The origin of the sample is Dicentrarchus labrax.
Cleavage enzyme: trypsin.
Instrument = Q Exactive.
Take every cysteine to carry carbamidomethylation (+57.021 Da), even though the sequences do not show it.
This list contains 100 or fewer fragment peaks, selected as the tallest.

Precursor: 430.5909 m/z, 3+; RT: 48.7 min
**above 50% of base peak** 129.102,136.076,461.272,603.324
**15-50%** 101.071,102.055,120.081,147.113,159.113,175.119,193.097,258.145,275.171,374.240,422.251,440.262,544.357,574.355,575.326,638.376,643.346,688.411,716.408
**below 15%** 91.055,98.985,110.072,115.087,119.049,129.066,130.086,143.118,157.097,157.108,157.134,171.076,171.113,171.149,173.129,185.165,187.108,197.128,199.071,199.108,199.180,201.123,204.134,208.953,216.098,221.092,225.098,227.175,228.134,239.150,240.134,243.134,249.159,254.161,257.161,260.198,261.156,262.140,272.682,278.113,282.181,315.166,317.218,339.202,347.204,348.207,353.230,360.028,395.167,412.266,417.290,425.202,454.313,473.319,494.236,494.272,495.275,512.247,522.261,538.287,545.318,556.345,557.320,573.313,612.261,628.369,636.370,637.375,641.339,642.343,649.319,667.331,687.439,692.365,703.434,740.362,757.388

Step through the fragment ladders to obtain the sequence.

For the precursor at m/z 430.5909 in charge state 3+, the neutral mass is 1288.751 Da.

Series: y; read from: C-terminus; start: water plus a proton (19.018):
y1 147.113: +128.095 = K
y2 275.171: +128.058 = Q
y3 374.240: +99.069 = V
y4 461.272: +87.032 = S
y5 574.355: +113.083 = L/I
y6 687.439: +113.084 = L/I
Remainder from the last y ion to MH+: 602.32 = unidentified residues

b series, N-terminal residue first, counted from a proton (1.007):
b2 254.161: +253.154 = tentatively P + R, order unknown
b3 353.230: +99.069 = V
b4 440.262: +87.032 = S
b5 603.324: +163.062 = Y
b6 716.408: +113.084 = L/I

Sequence with mass gaps: <253.154>VSYLLSVQK. L stands for leucine or isoleucine, which have the same mass.

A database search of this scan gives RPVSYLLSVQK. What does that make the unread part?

- RP: calculated 253.154, observed 253.154
Total: 1288.750 Da calculated, 1288.751 Da from the precursor.

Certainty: 99%
Assignments: 136.076: imm. Y, 603.324: b5, 461.272: y4, 129.102: y1-H2O, 575.326: a5, 574.355: y5, 716.408: b6, 258.145: y2-NH3, 440.262: b4, 147.113: y1, 688.411: a6, 275.171: y2, 422.251: b4-H2O, 374.240: y3, 101.071: imm. Q, 257.161: y2-H2O, 130.086: y1-NH3, 687.439: y6, 353.230: b3, 254.161: b2, 315.166: SVQ internal, 412.266: a4, 556.345: y5-H2O